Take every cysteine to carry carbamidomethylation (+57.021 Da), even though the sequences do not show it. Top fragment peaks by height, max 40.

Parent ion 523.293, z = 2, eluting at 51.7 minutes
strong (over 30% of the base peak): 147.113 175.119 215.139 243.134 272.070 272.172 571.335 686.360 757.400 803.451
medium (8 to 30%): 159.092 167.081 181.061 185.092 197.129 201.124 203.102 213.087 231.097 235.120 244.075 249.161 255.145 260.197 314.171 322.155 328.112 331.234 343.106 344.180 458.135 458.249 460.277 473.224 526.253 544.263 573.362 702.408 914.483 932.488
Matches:
#1 LETEIEALK | secure, 99%
Mods: none | Elemental formula: C46H80N10O17 | Calculated monoisotopic mass: 1044.5703 Da | Explained intensity: 49% | Bond coverage: 8 of 8 | Order not shown by the fragments: none
Annotation:
- a2, 215.139
- y7, 803.451
- b2, 243.134
- y1, 147.113
- y3, 331.234
- y5, 573.362
- int ET, 231.097
- y4, 460.277
- int IEA, 314.171
- int ET-H2O, 213.087
- y2, 260.197
- b3, 344.180
- y8, 932.488
- y6, 702.408
- y8-H2O, 914.483
- b4, 473.224
- int ET-CO, 203.102

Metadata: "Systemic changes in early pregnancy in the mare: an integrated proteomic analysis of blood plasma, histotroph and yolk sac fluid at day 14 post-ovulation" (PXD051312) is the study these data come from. The analysed material came from Equus caballus. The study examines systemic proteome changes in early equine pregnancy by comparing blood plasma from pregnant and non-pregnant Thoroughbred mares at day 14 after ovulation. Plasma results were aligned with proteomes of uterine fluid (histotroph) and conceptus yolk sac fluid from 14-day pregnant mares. Protein cleavage by trypsin. Fragmented by HCD.